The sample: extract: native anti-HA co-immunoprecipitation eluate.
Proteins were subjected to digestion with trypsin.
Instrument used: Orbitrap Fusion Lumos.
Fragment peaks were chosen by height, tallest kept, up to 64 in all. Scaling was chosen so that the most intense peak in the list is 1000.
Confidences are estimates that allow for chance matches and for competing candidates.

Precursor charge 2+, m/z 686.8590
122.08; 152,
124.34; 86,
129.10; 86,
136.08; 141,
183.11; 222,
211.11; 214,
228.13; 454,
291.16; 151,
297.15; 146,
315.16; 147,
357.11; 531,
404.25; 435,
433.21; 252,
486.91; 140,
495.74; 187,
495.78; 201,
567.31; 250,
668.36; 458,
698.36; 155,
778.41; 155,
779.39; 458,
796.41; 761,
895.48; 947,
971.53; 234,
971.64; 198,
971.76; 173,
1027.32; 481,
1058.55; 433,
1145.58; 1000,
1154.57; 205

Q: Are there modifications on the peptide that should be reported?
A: No, nothing to report.

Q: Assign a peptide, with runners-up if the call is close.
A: LNSYVQTYLGSK (0.99)

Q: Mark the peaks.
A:
1145.58: y10
895.48: y8
796.41: y7
779.39: y7-NH3
668.36: y6
228.13: b2
404.25: y4
1058.55: y9
567.31: y5
211.11: b2-NH3
778.41: y7-H2O
291.16: y3
315.16: b3
297.15: b3-H2O
136.08: Imm-Y
129.10: y1-H2O

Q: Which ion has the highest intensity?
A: For m/z 1145.58, the assignment is y10: the last 10 residues (SYVQTYLGSK), charge 1+.

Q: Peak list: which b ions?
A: b2 and b3.